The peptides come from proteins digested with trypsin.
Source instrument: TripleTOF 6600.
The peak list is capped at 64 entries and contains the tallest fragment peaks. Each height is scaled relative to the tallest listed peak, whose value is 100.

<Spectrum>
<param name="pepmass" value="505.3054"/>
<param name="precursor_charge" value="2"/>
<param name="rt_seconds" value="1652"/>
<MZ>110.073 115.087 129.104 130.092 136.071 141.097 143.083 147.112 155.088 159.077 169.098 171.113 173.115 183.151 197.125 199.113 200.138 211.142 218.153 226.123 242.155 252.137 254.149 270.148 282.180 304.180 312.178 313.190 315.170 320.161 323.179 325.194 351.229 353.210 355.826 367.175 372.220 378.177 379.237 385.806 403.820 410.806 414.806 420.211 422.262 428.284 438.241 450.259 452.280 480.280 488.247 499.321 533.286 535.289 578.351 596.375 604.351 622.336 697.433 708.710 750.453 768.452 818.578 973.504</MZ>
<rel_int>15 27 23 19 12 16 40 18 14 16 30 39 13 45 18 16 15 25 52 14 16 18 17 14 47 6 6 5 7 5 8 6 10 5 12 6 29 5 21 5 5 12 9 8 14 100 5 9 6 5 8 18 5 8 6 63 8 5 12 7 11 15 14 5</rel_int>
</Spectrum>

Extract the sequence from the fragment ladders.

Since the precursor at m/z 505.3054 has charge 2+, its neutral mass is 1008.596 Da.

y ions, from the C-terminus, starting at water plus a proton (19.018):
y1 147.112: +128.094 = K
y2 218.153: +71.041 = A
y4 428.284: +210.131 = a gap that fits L/I + P (order open)
y5 499.321: +71.037 = A
y6 596.375: +97.054 = P
y7 697.433: +101.058 = T
y8 768.452: +71.019 = A
MH+ minus the last y ion: 241.15 = a gap that fits L/I + Q (order open)

b ladder as read from the N-terminus, with a proton (1.007) as the base:
b2 143.083: +142.076 = maybe A + A
b4 313.190: +170.107 = a gap that fits A + V, or G + L/I (order open)

Across the two ladders, b 143.083 to the complement of y 768.452: 99.08 = V

These singly charged ions give only part of the sequence: [142.076]VATPA[210.131]AK.

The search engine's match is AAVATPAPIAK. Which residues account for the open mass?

The gap of 142.076 is AA, calculated 142.074.
The gap of 210.131 is PI, calculated 210.137.
Whole peptide: calculated 1008.597 Da, measured 1008.596.

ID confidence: near certain, 99%
What each peak is: [(147.112, "y1"), (218.153, "y2"), (428.284, "y4"), (499.321, "y5"), (596.375, "y6"), (697.433, "y7"), (768.452, "y8"), (143.083, "b2"), (313.190, "b4"), (129.104, "y1-H2O"), (200.138, "y2-H2O"), (750.453, "y8-H2O"), (115.087, "a2"), (282.180, "int(API)")]